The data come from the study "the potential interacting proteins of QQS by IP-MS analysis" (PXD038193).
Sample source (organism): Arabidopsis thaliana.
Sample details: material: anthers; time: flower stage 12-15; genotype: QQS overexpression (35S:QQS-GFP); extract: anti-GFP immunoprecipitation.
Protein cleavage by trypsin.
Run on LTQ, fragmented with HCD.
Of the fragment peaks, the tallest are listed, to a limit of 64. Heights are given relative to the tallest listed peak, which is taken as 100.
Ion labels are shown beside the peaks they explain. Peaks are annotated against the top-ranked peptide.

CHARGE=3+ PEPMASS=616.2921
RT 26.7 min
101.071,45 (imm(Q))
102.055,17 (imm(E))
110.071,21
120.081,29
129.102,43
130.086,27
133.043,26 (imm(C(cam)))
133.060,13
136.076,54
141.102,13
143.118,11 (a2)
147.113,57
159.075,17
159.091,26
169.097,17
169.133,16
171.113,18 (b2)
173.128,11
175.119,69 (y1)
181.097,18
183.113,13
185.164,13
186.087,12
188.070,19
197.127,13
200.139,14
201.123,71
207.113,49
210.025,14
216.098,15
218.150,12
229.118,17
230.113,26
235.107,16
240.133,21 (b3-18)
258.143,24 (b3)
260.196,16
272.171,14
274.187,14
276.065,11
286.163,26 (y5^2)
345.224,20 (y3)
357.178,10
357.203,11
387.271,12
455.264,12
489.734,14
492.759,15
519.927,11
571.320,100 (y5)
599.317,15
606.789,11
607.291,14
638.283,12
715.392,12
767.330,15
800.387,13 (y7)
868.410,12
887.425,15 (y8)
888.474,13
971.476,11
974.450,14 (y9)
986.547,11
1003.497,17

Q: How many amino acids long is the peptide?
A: The peptide is 17 residues long.

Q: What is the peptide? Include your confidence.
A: IGSLVDC(cam)QSSNDPEGLR
How sure: firm, 99%

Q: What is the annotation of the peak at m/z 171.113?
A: The annotation at m/z 171.113 is b2, which stands for the first 2 residues (IG), charge 1+.

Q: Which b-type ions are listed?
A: b2 and b3.